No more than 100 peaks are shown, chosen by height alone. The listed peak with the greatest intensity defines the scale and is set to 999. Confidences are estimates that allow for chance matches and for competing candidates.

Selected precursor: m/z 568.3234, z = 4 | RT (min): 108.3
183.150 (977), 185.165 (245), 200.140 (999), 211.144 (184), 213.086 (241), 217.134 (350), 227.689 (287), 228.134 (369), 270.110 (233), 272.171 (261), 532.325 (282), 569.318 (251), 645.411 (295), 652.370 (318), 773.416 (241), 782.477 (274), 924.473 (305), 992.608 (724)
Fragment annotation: a2 185.165, int. GPD 270.110, y2 272.171, y4 532.325, y5 645.411, b7 652.370, y6 782.477, y8 992.608
Rank 1: VLGPDVAVQGNLDPLHLFLPR (0.90)
PTMs: none
Chemical formula: C105H168N28O28
Theoretical neutral mass: 2269.2583 Da
Cleavages seen: 6 of 20
Protein match: Uroporphyrinogen decarboxylase (hemE, Q1D1F0)
Protein positions: 271-291
Observed mass: 2269.264 Da
Order not fixed by the main ion series: V1-A7, V8-D13, P14-L15, F18-L19, P20-R21

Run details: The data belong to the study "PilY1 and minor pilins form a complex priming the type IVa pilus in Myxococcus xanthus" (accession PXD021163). Sampled organism(s): Myxococcus xanthus DK 1622. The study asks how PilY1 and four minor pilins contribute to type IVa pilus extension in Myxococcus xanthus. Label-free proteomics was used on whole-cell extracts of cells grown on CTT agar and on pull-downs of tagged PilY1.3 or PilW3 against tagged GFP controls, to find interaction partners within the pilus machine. The sample: strain: DK1622 derivative. Peptides were generated by digestion with trypsin. The instrument used was Q Exactive.